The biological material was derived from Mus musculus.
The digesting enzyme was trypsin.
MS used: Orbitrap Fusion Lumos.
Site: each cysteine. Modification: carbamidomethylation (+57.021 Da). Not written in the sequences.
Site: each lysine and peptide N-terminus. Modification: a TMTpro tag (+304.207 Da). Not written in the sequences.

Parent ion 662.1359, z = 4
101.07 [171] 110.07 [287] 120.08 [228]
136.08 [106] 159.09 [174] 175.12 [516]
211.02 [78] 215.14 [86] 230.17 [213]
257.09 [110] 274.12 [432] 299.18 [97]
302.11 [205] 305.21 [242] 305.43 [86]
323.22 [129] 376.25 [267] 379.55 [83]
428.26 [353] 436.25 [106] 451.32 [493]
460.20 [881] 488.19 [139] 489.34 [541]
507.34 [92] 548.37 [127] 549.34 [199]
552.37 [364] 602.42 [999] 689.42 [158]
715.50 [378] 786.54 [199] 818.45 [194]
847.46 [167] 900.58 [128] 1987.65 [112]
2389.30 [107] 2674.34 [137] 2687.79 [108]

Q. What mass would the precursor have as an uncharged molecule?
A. From (m/z − 1.00728) × 4 we get 2644.514 Da.

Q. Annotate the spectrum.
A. 451.32: y(1) | 552.37: y(2) | 689.42: y(3) | 818.45: y(4) | 376.25: b(1) | 489.34: b(2) | 602.42: b(3) | 715.50: b(4) | 786.54: b(5) | 900.58: b(6) | 101.07: imm Q | 110.07: imm H | 305.21: intact tag

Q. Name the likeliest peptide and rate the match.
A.
1. AILLANLQESQTQLEHTK | 99%

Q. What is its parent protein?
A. Protein bicaudal D homolog 1 (Bicd1, Q8BR07), residues 341 to 358.

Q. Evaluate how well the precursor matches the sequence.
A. We calculate m/z 662.1334, so the error is +3.8 ppm.